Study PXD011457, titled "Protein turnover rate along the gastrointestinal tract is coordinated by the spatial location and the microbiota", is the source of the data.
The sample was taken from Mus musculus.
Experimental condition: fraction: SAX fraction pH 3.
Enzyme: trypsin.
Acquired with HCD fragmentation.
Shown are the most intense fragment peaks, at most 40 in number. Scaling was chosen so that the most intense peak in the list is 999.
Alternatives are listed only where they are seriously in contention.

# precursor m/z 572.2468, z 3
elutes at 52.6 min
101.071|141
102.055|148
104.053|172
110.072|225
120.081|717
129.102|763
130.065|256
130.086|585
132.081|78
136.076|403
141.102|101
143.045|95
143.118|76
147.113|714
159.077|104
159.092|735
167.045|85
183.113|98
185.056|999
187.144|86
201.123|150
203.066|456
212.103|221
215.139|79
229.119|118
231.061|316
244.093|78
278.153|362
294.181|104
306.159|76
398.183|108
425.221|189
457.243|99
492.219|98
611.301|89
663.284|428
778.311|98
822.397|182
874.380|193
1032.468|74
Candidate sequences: {"N(deam)DGNYRGDPNWFMK": "95%"}
Molecular formula: C75H103N21O24S
Monoisotopic mass: 1713.7206 Da
Backbone bonds with an ion: 7 of 13
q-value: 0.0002
Labelled peaks: 104.053 (imm. M) | 120.081 (imm. F) | 129.102 (y1-18) | 130.086 (y1-17) | 136.076 (imm. Y) | 147.113 (y1) | 159.092 (imm. W) | 203.066 (a2) | 212.103 (PN internal) | 231.061 (b2) | 278.153 (y2) | 398.183 (PNW internal) | 425.221 (y3) | 492.219 (YRGD internal) | 611.301 (y4) | 778.311 (b7) | 822.397 (y6)